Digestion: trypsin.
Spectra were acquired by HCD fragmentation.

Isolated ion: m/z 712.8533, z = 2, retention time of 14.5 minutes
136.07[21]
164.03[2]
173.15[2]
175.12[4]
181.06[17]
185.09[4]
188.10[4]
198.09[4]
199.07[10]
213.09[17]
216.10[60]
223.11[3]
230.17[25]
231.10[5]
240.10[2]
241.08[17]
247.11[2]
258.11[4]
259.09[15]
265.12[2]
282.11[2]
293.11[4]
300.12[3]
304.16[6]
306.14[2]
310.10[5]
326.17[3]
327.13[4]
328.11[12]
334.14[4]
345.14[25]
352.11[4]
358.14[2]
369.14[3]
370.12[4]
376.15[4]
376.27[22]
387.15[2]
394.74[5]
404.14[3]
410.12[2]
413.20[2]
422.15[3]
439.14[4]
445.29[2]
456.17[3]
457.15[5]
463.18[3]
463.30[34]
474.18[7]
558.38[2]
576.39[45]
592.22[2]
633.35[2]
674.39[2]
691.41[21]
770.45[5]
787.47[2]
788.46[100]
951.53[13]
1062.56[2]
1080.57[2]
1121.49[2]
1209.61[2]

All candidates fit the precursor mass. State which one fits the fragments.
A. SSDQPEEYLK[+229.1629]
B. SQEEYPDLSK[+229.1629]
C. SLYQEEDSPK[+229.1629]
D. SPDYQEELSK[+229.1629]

Candidate B. Matching the b and y ions to the spectrum gives 1 for A, 12 for B, 1 for C and 6 for D.

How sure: confident, 99%
Fragment ions: Imm-Y = 136.07, internal PD-CO = 185.09, a2 = 188.10, b2-H2O = 198.09, b2-NH3 = 199.07, internal PD = 213.09, b2 = 216.10, whole tag = 230.17, internal EE-CO = 231.10, internal QE-H2O = 240.10, internal EE-H2O = 241.08, internal QE = 258.11, internal EE = 259.09, internal EY-CO = 265.12, internal EY = 293.11, internal PDL = 326.17, b3-H2O = 327.13, b3-NH3 = 328.11, b3 = 345.14, internal QEE-H2O = 369.14, internal YPD = 376.15, y1 = 376.27, internal QEE = 387.15, y5(2+) = 394.74, internal EEY-H2O = 404.14, internal PDLS = 413.20, internal EEY = 422.15, y2-H2O = 445.29, b4-H2O = 456.17, b4-NH3 = 457.15, y2 = 463.30, b4 = 474.18, y3-H2O = 558.38, y3 = 576.39, y4-NH3 = 674.39, y4 = 691.41, y5-H2O = 770.45, y5 = 788.46, y6 = 951.53, y7-H2O = 1062.56, y7 = 1080.57, y8 = 1209.61